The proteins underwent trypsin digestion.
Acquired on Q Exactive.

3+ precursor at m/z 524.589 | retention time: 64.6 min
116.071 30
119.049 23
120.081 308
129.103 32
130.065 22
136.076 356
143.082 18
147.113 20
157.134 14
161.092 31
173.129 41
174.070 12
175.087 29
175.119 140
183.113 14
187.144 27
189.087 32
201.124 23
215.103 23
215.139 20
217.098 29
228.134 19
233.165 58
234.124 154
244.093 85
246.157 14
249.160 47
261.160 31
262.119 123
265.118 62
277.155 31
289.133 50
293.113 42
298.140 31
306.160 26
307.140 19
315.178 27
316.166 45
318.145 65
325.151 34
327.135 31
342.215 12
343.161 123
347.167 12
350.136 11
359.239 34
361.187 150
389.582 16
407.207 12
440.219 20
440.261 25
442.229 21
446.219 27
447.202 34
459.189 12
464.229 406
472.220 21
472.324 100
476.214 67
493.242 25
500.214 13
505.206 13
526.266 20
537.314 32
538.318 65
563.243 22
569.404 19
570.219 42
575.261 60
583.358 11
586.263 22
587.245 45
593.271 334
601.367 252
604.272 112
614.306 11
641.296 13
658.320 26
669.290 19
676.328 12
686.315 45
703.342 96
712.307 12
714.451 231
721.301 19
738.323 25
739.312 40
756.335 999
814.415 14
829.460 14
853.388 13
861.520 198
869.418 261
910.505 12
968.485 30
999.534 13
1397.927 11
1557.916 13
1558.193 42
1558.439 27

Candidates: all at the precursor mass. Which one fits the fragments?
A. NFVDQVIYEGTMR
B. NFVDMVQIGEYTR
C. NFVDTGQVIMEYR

Which one? A, NFVDQVIYEGTMR. b and y ions with a match: 13 for A, 4 for B and 4 for C.

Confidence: confident, 99%
Peak assignments: 175.12 [y1] | 306.16 [y2] | 407.21 [y3] | 464.23 [y4] | 593.27 [y5] | 756.34 [y6] | 869.42 [y7] | 968.49 [y8] | 262.12 [b2] | 361.19 [b3] | 476.21 [b4] | 604.27 [b5] | 703.34 [b6] | 289.13 [y2-NH3] | 446.22 [y4-H2O] | 447.20 [y4-NH3] | 575.26 [y5-H2O] | 738.32 [y6-H2O] | 739.31 [y6-NH3] | 459.19 [b4-NH3] | 586.26 [b5-H2O] | 587.25 [b5-NH3] | 686.32 [b6-NH3] | 234.12 [a2] | 215.10 [VD internal] | 228.13 [QV internal] | 244.09 [DQ internal] | 249.16 [IY-CO internal] | 265.12 [YE-CO internal] | 277.16 [IY internal] | 293.11 [YE internal] | 343.16 [VDQ internal] | 350.14 [YEG internal] | 442.23 [VDQV internal] | 120.08 [Imm-F] | 136.08 [Imm-Y]
Likely interfering peptide: STFLEILAR (2+, m/z 525.30): 189.09 [b2] | 246.16 [y2] | 359.24 [y3] | 472.32 [y4] | 601.37 [y5] | 714.45 [y6] | 861.52 [y7]